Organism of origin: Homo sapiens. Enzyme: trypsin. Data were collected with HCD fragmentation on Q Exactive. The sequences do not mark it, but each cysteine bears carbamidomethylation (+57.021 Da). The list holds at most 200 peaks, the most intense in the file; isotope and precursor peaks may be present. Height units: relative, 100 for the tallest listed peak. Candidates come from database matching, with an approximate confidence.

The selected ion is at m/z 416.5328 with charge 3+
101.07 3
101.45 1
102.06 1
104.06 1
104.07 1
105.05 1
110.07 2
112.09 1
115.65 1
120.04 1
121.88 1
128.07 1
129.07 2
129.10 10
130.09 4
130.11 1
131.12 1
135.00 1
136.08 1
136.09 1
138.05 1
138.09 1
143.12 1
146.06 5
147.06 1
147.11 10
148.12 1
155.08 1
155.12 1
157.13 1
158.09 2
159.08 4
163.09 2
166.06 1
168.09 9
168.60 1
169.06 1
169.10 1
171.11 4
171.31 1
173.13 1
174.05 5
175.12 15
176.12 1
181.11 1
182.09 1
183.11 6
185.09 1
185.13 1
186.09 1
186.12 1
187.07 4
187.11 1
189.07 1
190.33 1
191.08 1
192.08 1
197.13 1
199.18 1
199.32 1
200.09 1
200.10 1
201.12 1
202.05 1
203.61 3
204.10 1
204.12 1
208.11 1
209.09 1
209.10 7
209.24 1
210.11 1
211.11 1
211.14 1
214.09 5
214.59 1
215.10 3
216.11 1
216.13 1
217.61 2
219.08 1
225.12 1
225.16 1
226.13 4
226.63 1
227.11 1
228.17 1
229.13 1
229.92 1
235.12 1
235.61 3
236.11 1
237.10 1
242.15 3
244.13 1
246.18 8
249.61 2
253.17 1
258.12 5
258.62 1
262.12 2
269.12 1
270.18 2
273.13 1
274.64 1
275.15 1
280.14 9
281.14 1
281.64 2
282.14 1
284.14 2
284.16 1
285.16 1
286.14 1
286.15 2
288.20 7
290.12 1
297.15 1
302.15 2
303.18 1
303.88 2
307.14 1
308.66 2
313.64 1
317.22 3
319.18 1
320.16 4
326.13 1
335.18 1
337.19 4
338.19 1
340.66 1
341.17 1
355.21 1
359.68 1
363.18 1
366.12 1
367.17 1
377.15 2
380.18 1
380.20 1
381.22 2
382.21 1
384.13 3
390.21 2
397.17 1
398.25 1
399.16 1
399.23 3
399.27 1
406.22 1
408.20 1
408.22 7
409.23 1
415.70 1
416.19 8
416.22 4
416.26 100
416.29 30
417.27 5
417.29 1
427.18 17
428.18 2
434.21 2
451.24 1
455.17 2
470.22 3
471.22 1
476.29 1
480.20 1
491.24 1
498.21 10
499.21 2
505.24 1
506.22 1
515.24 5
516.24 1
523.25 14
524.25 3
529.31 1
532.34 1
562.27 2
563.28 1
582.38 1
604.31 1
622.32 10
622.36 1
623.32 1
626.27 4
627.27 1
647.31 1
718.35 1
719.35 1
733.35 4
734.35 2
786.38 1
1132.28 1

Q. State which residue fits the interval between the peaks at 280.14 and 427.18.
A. The distance between the peaks is 147.04, which fits the residue mass of methionine (M) with oxidation, 147.04.

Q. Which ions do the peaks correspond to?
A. 147.11 (y_1 +K); 337.19 (y_2 +W(+3.99)); 408.22 (y_3 +A); 523.25 (y_4 +D); 622.32 (y_5 +V); 209.10 (b_2 +AH); 280.14 (b_3 +A); 427.18 (b_4 +M(+15.99)); 214.09 (b_4²⁺); 498.21 (b_5 +A); 249.61 (b_5²⁺); 626.27 (b_6 +Q); 313.64 (b_6²⁺); 363.18 (b_7²⁺ +V); 129.10 (y_1-H2O); 130.09 (y_1-NH3); 319.18 (y_2-H2O); 320.16 (y_2-NH3); 390.21 (y_3-H2O); 505.24 (y_4-H2O); 506.22 (y_4-NH3); 604.31 (y_5-H2O); 733.35 (y_6-NH3); 434.21 (b_5-CH4SO); 480.20 (b_5-H2O); 562.27 (b_6-CH4SO); 181.11 (a_2); 470.22 (a_5); 290.12 (internal-AM(+15.99)A); 377.15 (internal-DAW(+3.99)); 101.07 (imm(Q)); 110.07 (imm(H)); 130.11 (y_1-H2O+i); 148.12 (y_1+i); 210.11 (b_2+i); 214.59 (b_4²⁺+i); 281.14 (b_3+i); 338.19 (y_2+i); 409.23 (y_3+i); 428.18 (b_4+i); 471.22 (a_5+i); 499.21 (b_5+i); 524.25 (y_4+i); 563.28 (b_6-CH4SO+i); 623.32 (y_5+i); 627.27 (b_6+i); 734.35 (y_6-NH3+i)

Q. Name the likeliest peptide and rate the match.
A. {"AHAM(+15.99)AQVDAW(+3.99)K": 0.90}